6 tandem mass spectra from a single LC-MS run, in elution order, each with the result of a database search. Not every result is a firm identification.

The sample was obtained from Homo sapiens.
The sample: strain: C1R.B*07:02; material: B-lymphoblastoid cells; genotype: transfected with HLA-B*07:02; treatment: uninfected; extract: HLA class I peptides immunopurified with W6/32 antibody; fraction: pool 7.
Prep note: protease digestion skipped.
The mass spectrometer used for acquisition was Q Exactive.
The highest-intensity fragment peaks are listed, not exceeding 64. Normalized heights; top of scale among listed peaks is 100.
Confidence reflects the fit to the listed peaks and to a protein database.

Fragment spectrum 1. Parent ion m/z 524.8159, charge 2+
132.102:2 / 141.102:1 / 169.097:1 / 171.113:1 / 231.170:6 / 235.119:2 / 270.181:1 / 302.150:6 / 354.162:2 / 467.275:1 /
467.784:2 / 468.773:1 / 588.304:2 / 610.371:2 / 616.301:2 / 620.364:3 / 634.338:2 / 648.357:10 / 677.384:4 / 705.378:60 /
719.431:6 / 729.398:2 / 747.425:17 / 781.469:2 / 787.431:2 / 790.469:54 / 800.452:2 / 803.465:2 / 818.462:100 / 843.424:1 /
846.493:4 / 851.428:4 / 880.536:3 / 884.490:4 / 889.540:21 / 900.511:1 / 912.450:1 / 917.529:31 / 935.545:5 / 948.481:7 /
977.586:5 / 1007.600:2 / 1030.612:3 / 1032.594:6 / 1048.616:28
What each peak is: no assignments
First choice: unknown
Observed mass: 1047.617 Da

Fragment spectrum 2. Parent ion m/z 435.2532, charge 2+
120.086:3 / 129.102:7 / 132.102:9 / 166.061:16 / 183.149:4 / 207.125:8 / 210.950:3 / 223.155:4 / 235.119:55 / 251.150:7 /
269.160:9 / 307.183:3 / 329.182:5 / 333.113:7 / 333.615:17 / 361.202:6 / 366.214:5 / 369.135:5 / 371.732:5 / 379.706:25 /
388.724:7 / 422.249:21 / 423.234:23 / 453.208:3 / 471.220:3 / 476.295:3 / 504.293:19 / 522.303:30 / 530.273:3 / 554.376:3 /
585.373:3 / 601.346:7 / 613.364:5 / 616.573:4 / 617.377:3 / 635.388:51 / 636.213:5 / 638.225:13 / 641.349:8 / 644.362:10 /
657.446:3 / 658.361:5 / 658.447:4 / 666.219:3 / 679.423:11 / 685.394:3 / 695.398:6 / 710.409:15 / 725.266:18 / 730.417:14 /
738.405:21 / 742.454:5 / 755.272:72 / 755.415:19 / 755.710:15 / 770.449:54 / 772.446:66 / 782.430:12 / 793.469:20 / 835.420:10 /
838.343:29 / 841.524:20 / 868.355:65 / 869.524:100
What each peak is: 132.10 [y1 +L] | 269.16 [y2 +H] | 366.21 [y3 +P] | 423.23 [y4 +G] | 522.30 [y5 +V] | 635.39 [y6 +L] | 772.45 [y7 +H] | 235.12 [b2 +PH] | 504.29 [b5 +LVG] | 601.35 [b6 +P] | 738.41 [b7 +H] | 251.15 [y2-H2O] | 207.13 [a2] | 476.30 [a5] | 710.41 [a7]
First choice: PHLVGPHL (prob. 99%)
Observed mass: 868.492 Da
Order not fixed by the main ion series: none

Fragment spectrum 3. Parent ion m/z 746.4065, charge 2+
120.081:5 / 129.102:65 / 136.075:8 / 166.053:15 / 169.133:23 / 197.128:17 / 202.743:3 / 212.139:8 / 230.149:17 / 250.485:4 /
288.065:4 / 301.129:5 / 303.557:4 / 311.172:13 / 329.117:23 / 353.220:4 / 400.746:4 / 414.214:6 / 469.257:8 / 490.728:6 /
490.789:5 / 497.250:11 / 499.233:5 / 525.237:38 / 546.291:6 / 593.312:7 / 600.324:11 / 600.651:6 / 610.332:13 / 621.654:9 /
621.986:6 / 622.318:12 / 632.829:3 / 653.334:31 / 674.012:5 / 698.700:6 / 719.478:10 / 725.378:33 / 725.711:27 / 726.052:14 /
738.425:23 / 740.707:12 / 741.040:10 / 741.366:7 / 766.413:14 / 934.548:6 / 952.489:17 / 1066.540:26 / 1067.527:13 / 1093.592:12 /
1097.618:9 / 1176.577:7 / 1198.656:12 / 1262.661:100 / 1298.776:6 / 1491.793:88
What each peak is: 166.05 [y1 +M(ox)] | 329.12 [y2 +Y] | 525.24 [y4 +PV] | 653.33 [y5 +K] | 766.41 [y6 +L] | 952.49 [y7 +W] | 1066.54 [y8 +N] | 1262.66 [y10 +PV] | 230.15 [b2 +TK] | 1198.66 [y10-CH4SO] | 212.14 [b2-H2O] | 311.17 [int(PVN)] | 414.21 [int(NWL)] | 497.25 [int(PVNW)] | 610.33 [int(PVNWL)] | 738.43 [int(PVNWLK)] | 136.08 [Imm-Y]
First choice: TKPVNWLKPVYM(ox) (prob. 98%)
Protein: Cell cycle control protein 50A (TMEM30A, Q9NV96)
Observed mass: 1490.798 Da
Order not fixed by the main ion series: T1-K2, P3-V4, P9-V10

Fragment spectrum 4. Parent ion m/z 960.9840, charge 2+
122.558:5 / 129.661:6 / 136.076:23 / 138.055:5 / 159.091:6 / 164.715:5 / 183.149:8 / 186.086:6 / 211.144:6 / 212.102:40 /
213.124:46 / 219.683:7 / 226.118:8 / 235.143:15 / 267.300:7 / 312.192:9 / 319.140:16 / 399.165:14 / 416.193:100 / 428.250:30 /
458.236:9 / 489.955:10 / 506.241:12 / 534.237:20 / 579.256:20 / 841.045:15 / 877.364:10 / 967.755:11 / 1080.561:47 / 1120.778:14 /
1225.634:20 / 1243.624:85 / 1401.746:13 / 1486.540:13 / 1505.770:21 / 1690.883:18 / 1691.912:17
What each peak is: 319.14 [y2 +NW] | 416.19 [y3 +P] | 579.26 [y4 +Y] | 1080.56 [b9] | 1243.62 [b10 +Y] | 1505.77 [b12 +VY] | 399.17 [y3-NH3] | 1225.63 [b10-H2O] | 235.14 [a2] | 183.15 [int(PL-CO)] | 211.14 [int(PL)] | 212.10 [int(PN)] | 312.19 [int(PLT)] | 136.08 [Imm-Y] | 159.09 [Imm-W]
First choice: YVPLTYNKTYVYPNW (prob. 90%)
Protein: Sodium- and chloride-dependent taurine transporter (SLC6A6, P31641)
Observed mass: 1919.953 Da
Order not fixed by the main ion series: Y1-T9, N14-W15

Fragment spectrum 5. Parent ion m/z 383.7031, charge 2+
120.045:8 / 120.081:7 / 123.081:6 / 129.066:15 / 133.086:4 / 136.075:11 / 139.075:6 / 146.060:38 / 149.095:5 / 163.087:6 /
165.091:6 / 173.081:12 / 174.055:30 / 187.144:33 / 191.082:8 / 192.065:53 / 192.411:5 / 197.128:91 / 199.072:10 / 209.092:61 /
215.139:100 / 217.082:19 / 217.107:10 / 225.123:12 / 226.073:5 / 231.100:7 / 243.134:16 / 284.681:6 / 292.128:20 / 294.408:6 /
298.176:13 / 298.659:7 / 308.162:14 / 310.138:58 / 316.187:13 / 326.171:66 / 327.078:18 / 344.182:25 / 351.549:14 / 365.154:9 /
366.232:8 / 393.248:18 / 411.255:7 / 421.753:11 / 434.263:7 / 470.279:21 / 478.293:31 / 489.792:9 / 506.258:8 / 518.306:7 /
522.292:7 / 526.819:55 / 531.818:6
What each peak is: no assignments
First choice: not identified
Observed mass: 765.392 Da

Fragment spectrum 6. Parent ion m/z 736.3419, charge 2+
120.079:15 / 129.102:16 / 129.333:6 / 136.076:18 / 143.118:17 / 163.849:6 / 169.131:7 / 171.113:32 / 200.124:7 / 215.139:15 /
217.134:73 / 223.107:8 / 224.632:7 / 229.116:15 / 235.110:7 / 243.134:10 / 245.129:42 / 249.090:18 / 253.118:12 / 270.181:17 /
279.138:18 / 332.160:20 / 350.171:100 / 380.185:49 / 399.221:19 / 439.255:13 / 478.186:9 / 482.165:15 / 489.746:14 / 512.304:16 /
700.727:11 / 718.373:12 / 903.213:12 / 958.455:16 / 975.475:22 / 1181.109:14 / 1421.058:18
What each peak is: 253.12 [y2 +FS] | 350.17 [y3 +P] | 171.11 [b2 +AV] | 270.18 [b3 +V] | 399.22 [b4 +E] | 512.30 [b5 +L] | 975.48 [b9] | 235.11 [y2-H2O] | 332.16 [y3-H2O] | 958.46 [b9-NH3] | 143.12 [a2] | 215.14 [int(EL-CO)] | 217.13 [int(PF-CO)] | 229.12 [int(VE)] | 243.13 [int(EL)] | 245.13 [int(PF)] | 120.08 [Imm-F] | 136.08 [Imm-Y]
First choice: AVVELENYGM(ox)PFS (prob. 99%)
Protein: Succinate dehydrogenase [ubiquinone] flavoprotein subunit, mitochondrial (SDHA, P31040)
Observed mass: 1470.669 Da
Order not fixed by the main ion series: A1-V2, E6-G9, F12-S13